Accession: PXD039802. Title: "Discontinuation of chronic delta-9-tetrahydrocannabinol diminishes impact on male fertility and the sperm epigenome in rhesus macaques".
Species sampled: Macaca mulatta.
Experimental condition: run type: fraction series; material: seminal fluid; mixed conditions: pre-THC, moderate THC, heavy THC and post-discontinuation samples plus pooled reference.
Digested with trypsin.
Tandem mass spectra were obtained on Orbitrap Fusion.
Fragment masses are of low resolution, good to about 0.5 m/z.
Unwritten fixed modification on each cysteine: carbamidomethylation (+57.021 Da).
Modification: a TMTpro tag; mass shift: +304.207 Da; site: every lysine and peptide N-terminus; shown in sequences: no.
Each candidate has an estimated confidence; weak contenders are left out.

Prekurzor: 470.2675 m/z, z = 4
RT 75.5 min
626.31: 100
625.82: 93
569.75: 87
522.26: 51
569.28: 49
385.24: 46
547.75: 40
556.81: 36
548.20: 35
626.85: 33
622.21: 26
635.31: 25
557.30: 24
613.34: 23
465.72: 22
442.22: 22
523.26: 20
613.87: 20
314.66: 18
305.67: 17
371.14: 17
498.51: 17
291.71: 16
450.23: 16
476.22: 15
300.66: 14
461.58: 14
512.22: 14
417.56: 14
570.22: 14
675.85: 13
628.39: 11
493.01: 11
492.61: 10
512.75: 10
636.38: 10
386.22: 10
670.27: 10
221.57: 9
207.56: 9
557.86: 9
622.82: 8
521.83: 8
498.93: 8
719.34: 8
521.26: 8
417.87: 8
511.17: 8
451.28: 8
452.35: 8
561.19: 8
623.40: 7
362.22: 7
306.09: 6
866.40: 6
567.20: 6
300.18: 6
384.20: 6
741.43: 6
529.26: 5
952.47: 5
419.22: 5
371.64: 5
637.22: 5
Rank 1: HSVLWNAMIHPLR
Confidence: 99%
Modified residues: only the fixed ones
Theoretical neutral mass: 1877.0419 Da
Intensity explained: 51%
Cleavages seen: 10 of 12
Precursor neutral mass: 1877.041 Da
Order taken from the database: P11-R13
Fragment assignments:
626.31: 100 [y10++]
625.82: 93 [unassigned]
569.75: 87 [y9++]
522.26: 51 [y4+]
569.28: 49 [unassigned]
385.24: 46 [y3+]
547.75: 40 [b7-H2O++]
556.81: 36 [b7++]
548.20: 35 [unassigned]
626.85: 33 [unassigned]
622.21: 26 [b8++]
635.31: 25 [y5+]
557.30: 24 [unassigned]
613.34: 23 [b8-H2O++]
465.72: 22 [unassigned]
442.22: 22 [b1+]
523.26: 20 [y4+ isotope]
613.87: 20 [unassigned]
314.66: 18 [b3++]
305.67: 17 [unassigned]
371.14: 17 [b4++]
498.51: 17 [unassigned]
291.71: 16 [unassigned]
450.23: 16 [unassigned]
476.22: 15 [y8++]
300.66: 14 [unassigned]
461.58: 14 [unassigned]
512.22: 14 [unassigned]
417.56: 14 [unassigned]
570.22: 14 [unassigned]
675.85: 13 [y11++]
628.39: 11 [b3+]
493.01: 11 [unassigned]
492.61: 10 [unassigned]
512.75: 10 [unassigned]
636.38: 10 [y5+ isotope]
386.22: 10 [y3+ isotope]
670.27: 10 [unassigned]
221.57: 9 [b1++]
207.56: 9 [unassigned]
557.86: 9 [unassigned]
622.82: 8 [unassigned]
521.83: 8 [unassigned]
498.93: 8 [unassigned]
719.34: 8 [unassigned]
521.26: 8 [b6++]
417.87: 8 [unassigned]
511.17: 8 [b2-H2O+]
451.28: 8 [unassigned]
452.35: 8 [unassigned]
561.19: 8 [unassigned]
623.40: 7 [unassigned]
362.22: 7 [unassigned]
306.09: 6 [unassigned]
866.40: 6 [unassigned]
567.20: 6 [unassigned]
300.18: 6 [unassigned]
384.20: 6 [unassigned]
741.43: 6 [b4+]
529.26: 5 [b2+]
952.47: 5 [unassigned]
419.22: 5 [y7++]
371.64: 5 [unassigned]
637.22: 5 [unassigned]